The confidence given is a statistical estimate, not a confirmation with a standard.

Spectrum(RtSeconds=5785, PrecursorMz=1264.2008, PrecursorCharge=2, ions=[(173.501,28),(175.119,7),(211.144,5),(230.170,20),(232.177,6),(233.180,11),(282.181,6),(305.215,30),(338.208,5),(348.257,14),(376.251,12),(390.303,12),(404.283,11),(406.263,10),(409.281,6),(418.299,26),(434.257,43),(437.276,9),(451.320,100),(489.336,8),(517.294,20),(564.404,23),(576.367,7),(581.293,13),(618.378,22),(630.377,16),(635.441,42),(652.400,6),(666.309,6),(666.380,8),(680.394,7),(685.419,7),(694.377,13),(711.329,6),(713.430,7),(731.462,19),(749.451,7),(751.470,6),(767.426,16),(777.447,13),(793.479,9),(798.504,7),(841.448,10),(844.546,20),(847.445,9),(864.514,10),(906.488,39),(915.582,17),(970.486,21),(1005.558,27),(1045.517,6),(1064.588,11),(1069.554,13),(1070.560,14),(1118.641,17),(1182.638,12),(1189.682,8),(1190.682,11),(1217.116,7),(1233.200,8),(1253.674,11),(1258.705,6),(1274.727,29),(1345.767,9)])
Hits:
#1 [TMTpro]-EM[Oxidation]IFEVLAPLAENDAIK[TMTpro] (0.99)
Modifications: a TMTpro tag on the N-terminus, oxidation on M2 and a TMTpro tag on K17; Formula: C102[13C]14H189N21[15N]4O34S; Calculated monoisotopic mass: 2526.3901 Da; Explained intensity: 60%; Backbone bonds with an ion: 13 of 16; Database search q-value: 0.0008; Source protein: Rap1 GTPase-GDP dissociation stimulator 1 (Rap1gds1, A0A0G2K1D2); Position in protein: 242-258; Organism: Rattus norvegicus; Residues the ladder does not order: P9-L10, A11-E12, N13-D14
Annotated peaks: y1 (451.32) | y2 (564.40) | y3 (635.44) | y5 (864.51) | y7 (1064.59) | y9 (1274.73) | y10 (1345.77) | b1 (434.26) | b2 (581.29) | b3 (694.38) | b4 (841.45) | b5 (970.49) | b6 (1069.55) | b7 (1182.64) | b8 (1253.67) | b2-64 (517.29) | b3-64 (630.38) | b4-64 (777.45) | b5-64 (906.49) | b6-64 (1005.56) | b7-64 (1118.64) | b8-64 (1189.68) | a1 (406.26) | a3 (666.38) | internal-LAP (282.18) | cleaved tag (305.22) | b6 M+1 (1070.56) | b8-64 M+1 (1190.68)

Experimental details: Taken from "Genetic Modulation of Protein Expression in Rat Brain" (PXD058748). In terms of species, the sample is from Rattus norvegicus. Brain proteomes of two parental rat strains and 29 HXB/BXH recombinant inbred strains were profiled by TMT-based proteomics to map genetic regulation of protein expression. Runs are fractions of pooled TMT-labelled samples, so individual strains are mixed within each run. The sample: material: whole brain. The protease used was trypsin. The measurements used Orbitrap Fusion as the mass spectrometer and HCD for fragmentation.